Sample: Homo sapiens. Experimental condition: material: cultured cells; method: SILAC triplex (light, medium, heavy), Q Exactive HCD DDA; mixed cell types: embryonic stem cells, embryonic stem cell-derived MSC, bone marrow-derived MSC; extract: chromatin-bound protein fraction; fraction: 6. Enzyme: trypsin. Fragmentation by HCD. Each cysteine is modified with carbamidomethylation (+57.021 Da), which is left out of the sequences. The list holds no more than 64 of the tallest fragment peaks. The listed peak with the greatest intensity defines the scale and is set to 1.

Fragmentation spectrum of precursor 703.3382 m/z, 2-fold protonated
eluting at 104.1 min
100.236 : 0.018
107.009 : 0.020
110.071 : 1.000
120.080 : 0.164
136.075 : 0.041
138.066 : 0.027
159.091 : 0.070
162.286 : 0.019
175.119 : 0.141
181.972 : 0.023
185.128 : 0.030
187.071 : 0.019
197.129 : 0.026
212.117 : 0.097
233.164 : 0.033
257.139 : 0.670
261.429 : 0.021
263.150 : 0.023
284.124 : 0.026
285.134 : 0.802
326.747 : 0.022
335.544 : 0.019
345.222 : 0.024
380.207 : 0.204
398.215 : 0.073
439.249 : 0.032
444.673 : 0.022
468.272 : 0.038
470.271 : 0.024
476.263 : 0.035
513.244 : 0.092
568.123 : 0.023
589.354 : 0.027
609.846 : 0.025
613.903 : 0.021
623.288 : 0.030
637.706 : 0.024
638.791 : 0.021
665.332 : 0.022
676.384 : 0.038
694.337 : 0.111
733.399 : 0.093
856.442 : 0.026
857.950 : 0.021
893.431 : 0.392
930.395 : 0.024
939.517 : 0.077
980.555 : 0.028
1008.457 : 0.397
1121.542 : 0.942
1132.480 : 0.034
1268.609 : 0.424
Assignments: 175.119 is y1; 345.222 is y3; 476.263 is y4; 676.384 is y6; 733.399 is y7; 893.431 is y8; 1008.457 is y9; 1121.542 is y10; 1268.609 is y11; 285.134 is b2; 398.215 is b3; 513.244 is b4; 1132.480 is b10; 380.207 is b3-H2O; 257.139 is a2; 694.337 is p-H2O++; 110.071 is immonium H; 120.080 is immonium F
Top candidate: HFLDCGSIMAVR
Assignment confidence: very high, 99%
Modified residues: only the fixed ones
Precursor mass error: -1.7 ppm
Explained intensity: 85%
Bond coverage: 10 of 11
Protein: RNA-binding protein 34 (RBM34, P42696)
Location: 306-317
Protein's organism: Homo sapiens
Measured neutral mass: 1404.662 Da
Residues the ladder does not order: S7-I8